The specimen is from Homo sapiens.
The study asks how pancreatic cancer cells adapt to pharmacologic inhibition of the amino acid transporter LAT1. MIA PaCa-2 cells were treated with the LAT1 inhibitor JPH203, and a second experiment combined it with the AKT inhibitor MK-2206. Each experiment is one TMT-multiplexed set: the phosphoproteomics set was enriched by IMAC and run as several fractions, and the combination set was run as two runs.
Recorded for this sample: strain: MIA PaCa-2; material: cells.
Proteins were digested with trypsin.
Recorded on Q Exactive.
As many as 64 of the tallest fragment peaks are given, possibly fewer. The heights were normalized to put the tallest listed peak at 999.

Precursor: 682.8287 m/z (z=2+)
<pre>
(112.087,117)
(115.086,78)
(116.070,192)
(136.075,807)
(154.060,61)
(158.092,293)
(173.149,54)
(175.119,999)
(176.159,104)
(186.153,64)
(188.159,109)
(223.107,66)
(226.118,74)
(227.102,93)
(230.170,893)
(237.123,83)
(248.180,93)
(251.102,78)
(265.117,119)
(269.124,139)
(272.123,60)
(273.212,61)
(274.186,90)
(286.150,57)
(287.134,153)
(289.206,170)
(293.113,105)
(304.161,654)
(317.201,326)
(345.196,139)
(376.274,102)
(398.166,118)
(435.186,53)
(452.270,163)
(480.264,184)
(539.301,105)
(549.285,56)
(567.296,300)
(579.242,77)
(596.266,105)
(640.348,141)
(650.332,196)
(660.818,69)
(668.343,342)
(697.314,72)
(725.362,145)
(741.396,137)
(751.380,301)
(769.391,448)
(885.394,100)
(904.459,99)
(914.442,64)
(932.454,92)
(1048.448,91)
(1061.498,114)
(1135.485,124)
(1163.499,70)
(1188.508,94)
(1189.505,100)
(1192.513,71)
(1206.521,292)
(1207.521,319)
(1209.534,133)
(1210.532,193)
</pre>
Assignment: [TMT6plex]-SYSTTYEER, 0.99
Modified residues: a TMT 6/10/11-plex tag on the N-terminus
Share of listed intensity explained: 71%
Bonds covered: 8 of 8
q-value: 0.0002
Source protein: Neutral amino acid transporter B(0) (SLC1A5, Q15758)
Position in protein: 203-211
Protein's organism: Homo sapiens
Order not fixed by the main ion series: none
Fragment matches:
y1 175.119
y2 304.161
y4 596.266
y5 697.314
y7 885.394
y8 1048.448
b1 317.201
b2 480.264
b3 567.296
b4 668.343
b5 769.391
b6 932.454
b7 1061.498
y1-NH3 158.092
y2-H2O 286.150
y2-NH3 287.134
y4-NH3 579.242
b3-H2O 549.285
b4-H2O 650.332
b5-H2O 751.380
b6-H2O 914.442
a1 289.206
a2 452.270
a3 539.301
a4 640.348
a5 741.396
a6 904.459
int(YS-CO) 223.107
int(TY-CO) 237.123
int(YS) 251.102
int(TY) 265.117
int(YE) 293.113
imm(R-NH3) 112.087
imm(Y) 136.075
tag ion 230.170